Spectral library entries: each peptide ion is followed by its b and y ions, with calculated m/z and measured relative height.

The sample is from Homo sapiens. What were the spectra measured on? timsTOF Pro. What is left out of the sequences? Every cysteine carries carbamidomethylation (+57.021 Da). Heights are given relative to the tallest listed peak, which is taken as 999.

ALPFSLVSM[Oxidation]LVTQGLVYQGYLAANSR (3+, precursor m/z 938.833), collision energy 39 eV
962.5016 (943) b9
851.4370 (255) y8
629.3657 (611) b6
518.2681 (533) y5
516.2817 (999) b5

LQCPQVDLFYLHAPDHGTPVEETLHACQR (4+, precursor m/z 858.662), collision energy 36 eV
1515.7300 (405) y26++
1145.0597 (328) b20++
1101.5398 (978) b9
1084.5187 (482) y19++
1014.4785 (154) y8
959.4472 (356) y17++
923.9286 (908) y16++
885.4360 (63) y7
817.8888 (999) y14++
757.8766 (747) b12++
726.3604 (566) b6
671.3042 (440) y5
670.3248 (447) y11++
627.2919 (154) b5
534.2453 (957) y4
463.2082 (845) y3
402.1806 (831) b3
242.1499 (880) b2

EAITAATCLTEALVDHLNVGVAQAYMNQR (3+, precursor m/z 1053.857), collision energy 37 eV
1337.6575 (288) y24++
1302.1389 (589) y23++
1251.6150 (557) y22++
1225.1232 (282) b24++
1171.5997 (410) y21++
1137.5470 (250) y10
1012.0119 (589) b19++
1000.0125 (999) y18++
981.4571 (256) y8
931.4553 (602) b9
910.4200 (320) y7
858.4177 (672) y15++
818.3713 (199) b8
782.3614 (160) y6
711.3243 (410) y5
557.2930 (563) b6
548.2609 (525) y4
486.2558 (692) b5
417.2205 (621) y3
415.2187 (256) b4
314.1711 (621) b3